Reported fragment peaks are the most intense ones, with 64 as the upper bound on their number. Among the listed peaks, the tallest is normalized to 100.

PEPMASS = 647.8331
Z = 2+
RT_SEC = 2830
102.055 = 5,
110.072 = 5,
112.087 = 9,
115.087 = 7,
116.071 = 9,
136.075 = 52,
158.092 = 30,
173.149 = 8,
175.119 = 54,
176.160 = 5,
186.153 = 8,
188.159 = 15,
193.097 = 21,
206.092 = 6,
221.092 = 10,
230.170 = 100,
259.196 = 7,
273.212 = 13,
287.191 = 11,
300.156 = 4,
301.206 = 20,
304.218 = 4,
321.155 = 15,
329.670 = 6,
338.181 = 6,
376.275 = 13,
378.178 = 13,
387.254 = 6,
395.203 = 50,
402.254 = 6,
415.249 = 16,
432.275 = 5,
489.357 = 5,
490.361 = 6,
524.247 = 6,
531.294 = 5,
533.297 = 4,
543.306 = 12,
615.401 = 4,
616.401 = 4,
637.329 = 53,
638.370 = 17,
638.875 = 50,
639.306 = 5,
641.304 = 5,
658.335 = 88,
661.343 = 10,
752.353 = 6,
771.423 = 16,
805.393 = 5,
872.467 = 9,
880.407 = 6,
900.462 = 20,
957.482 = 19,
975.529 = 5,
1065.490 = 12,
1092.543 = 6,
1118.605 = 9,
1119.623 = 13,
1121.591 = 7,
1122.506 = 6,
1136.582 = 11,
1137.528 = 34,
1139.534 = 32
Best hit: (tmt)-GQQDLEGYR (confidence 0.99)
Mods: a TMT 6/10/11-plex tag on the N-terminus
Monoisotopic mass: 1293.6516 Da
Precursor error: +0.0 ppm
Intensity explained: 63%
Cleavages seen: 8 of 8
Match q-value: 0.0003
Peaks accounted for:
y1 175.119
y2 338.181
y3 395.203
y4 524.247
y5 637.329
y6 752.353
y7 880.407
b1 287.191
b2 415.249
b3 543.306
b4 658.335
b5 771.423
b6 900.462
b7 957.482
y1-NH3 158.092
y2-NH3 321.155
y3-NH3 378.178
b4-NH3 641.304
a1 259.196
a2 387.254
a6 872.467
int. GY-CO 193.097
int. GY 221.092
int. LEG 300.156
immonium E 102.055
immonium R-NH3 112.087
immonium Y 136.075
tag ion 230.170

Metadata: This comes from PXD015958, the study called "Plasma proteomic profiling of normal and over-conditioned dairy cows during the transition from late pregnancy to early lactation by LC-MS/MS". Sampled organism(s): Bos taurus. Conditions of this sample: strain: Holstein; material: blood plasma. Proteolysis was carried out with trypsin. Instrument: Q Exactive Plus.